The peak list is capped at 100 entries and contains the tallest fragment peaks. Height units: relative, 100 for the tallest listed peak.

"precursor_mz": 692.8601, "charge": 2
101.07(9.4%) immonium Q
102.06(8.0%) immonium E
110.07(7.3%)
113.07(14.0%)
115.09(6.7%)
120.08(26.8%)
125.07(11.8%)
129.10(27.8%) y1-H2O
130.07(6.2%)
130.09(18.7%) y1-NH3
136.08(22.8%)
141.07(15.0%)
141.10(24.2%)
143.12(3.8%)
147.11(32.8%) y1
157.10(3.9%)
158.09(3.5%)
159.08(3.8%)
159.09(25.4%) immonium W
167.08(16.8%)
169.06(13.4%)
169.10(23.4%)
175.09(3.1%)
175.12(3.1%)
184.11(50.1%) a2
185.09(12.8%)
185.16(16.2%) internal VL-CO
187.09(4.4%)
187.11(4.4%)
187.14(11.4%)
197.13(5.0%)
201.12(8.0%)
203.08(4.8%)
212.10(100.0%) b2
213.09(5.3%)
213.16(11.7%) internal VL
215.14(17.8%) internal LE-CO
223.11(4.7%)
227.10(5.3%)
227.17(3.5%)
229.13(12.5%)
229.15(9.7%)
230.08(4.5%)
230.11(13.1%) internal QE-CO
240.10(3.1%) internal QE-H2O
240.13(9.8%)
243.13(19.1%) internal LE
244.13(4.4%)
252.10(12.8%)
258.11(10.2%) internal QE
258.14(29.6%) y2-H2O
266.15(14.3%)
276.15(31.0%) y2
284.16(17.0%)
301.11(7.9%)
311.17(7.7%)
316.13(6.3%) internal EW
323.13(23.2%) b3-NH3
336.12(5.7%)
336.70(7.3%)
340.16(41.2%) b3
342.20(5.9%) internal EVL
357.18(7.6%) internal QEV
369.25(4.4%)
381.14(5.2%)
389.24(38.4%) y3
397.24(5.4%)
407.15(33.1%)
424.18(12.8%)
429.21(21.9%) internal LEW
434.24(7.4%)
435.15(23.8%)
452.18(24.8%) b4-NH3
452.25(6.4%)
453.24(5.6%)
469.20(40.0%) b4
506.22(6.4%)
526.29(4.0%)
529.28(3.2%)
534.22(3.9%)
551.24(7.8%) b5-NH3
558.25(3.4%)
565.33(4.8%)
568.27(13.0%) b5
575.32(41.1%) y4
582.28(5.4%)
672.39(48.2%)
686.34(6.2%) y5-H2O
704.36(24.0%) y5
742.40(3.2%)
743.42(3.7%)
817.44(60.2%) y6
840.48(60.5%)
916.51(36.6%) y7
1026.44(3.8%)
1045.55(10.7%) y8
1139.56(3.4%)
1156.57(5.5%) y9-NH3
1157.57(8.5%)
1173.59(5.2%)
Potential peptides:
* (+26)-ANQEVLEWLEK 85%
Intensity explained: 56%; Precursor neutral mass: 1383.706 Da

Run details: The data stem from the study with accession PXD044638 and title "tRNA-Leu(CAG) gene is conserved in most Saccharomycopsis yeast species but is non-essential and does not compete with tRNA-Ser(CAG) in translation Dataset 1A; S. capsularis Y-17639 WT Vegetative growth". Organism: Saccharomycopsis capsularis. Conditions of this sample: strain: NRRL Y-17639; genotype: wild type; material: cells; medium: YPD agar; time: vegetative growth, 3 days. The proteins were cleaved with trypsin. Instrument used: Q Exactive. The peak lists were processed by MaxQuant, which moves fragments of known charge to their 1+ m/z.